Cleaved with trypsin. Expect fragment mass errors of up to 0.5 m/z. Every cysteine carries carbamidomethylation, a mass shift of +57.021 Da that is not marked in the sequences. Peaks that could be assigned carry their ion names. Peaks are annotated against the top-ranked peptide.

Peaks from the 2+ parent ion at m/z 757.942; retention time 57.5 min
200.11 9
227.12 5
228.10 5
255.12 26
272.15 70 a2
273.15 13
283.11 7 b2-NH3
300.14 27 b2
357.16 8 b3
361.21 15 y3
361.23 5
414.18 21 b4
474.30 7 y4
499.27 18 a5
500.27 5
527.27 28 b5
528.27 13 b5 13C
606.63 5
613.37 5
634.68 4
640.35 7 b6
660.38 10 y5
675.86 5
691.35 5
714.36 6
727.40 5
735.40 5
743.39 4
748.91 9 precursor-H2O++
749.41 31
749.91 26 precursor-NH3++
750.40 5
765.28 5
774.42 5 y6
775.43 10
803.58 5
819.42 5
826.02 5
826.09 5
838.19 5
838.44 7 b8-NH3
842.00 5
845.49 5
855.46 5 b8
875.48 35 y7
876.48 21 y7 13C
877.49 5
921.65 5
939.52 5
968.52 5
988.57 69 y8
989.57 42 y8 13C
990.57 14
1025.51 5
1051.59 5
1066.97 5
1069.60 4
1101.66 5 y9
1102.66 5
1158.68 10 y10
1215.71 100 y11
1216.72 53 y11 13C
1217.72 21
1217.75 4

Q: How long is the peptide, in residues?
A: The peptide is 13 residues long.

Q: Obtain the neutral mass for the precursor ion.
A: By the relation M = (m/z − 1.00728) × 2, M is 1513.869 Da.

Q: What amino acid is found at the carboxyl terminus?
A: K, lysine.

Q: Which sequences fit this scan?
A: WLGGILTNWITIK, probability 99%

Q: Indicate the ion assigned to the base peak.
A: Identity of m/z 1215.71: y11 - the last 11 residues (GGILTNWITIK), charge 1+.

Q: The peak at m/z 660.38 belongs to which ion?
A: The peak at m/z 660.38 belongs to y5, i.e. the last 5 residues (WITIK), charge 1+.